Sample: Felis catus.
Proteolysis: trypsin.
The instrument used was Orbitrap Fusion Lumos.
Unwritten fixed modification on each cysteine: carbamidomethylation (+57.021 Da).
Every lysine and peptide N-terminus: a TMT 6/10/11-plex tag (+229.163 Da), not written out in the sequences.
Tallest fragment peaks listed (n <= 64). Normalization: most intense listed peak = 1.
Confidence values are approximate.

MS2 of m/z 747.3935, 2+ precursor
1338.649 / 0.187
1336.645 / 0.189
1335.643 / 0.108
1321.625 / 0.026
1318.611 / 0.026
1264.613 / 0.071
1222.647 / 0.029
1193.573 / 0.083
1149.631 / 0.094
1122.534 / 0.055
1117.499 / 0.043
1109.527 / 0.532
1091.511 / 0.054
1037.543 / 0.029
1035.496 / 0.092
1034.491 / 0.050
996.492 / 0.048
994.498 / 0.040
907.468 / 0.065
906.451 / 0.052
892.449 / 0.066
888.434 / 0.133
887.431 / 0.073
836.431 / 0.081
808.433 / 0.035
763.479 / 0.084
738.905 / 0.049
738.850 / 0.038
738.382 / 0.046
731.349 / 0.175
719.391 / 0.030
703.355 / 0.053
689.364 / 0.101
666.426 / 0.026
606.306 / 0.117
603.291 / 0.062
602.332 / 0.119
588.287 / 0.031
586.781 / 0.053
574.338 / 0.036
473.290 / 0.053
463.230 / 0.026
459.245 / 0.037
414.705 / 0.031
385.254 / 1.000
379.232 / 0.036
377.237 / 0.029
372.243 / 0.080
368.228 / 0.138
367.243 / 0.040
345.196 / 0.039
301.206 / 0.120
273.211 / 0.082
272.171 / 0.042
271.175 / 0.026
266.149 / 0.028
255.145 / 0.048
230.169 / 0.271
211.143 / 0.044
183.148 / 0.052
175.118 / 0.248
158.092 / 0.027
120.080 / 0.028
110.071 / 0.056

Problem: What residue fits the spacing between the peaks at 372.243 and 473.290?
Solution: The gap amounts to 101.047; the matching residue is threonine (T) at residue mass 101.048.

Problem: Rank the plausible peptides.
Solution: AATESFASDPIR (secure, 99%)

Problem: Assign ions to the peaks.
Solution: [(175.118, "y_1"), (385.254, "y_3"), (892.449, "y_8"), (1122.534, "y_10"), (1193.573, "y_11"), (301.206, "b_1"), (372.243, "b_2"), (473.290, "b_3"), (602.332, "b_4"), (689.364, "b_5"), (836.431, "b_6"), (907.468, "b_7"), (994.498, "b_8"), (1109.527, "b_9"), (158.092, "y_1-NH3"), (271.175, "y_2-NH3"), (367.243, "y_3-H2O"), (368.228, "y_3-NH3"), (588.287, "y_11-H2O++"), (1091.511, "b_9-H2O"), (273.211, "a_1"), (574.338, "a_4"), (808.433, "a_6"), (738.382, "parent-H2O++"), (183.148, "PI-CO internal"), (211.143, "PI internal"), (120.080, "imm. F"), (230.169, "cleaved tag")]
Probably mixed in: DSGNQPPALLPR (2+), giving y_2 272.171, b_4 603.291, y_6 666.426, b_5 731.349, y_7 763.479, b_8 996.492, y_11 1149.631